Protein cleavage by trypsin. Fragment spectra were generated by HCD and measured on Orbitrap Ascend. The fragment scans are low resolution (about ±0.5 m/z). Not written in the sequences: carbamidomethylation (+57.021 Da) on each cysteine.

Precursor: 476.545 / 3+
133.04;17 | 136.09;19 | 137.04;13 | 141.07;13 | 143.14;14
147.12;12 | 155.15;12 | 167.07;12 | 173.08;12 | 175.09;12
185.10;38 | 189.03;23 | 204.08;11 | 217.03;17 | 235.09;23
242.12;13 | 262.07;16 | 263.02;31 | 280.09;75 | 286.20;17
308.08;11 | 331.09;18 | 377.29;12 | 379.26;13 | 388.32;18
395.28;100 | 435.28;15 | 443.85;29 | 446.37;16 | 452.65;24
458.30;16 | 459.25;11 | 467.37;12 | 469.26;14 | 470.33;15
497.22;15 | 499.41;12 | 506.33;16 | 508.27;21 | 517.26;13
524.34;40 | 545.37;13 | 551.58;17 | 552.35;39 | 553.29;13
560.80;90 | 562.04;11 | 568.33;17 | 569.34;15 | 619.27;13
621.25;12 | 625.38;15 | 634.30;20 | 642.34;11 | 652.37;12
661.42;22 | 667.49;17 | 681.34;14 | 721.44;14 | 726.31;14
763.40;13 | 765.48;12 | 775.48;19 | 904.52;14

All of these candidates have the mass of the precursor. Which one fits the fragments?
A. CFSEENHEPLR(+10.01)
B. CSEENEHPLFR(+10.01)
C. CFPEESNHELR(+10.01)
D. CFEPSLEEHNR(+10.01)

Result: A, CFSEENHEPLR(+10.01). b and y ions matched to peaks: 14 for A, 6 for B, 5 for C and 5 for D.

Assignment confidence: confident
Matched peaks: 185.10 y1+, 263.02 y4++ or b4++, 280.09 a2+, 308.08 b2+, 377.29 y3-H2O+, 388.32 y6++, 395.28 y3+, 443.85 b7-H2O++ or y7-H2O++, 452.65 b7++ or y7++, 506.33 y4-H2O+, 508.27 b8-H2O++ or y8-H2O++, 517.26 b8++ or y8++, 524.34 y4+, 560.80 y9++, 634.30 y10++, 661.42 y5+, 775.48 y6+, 904.52 y7+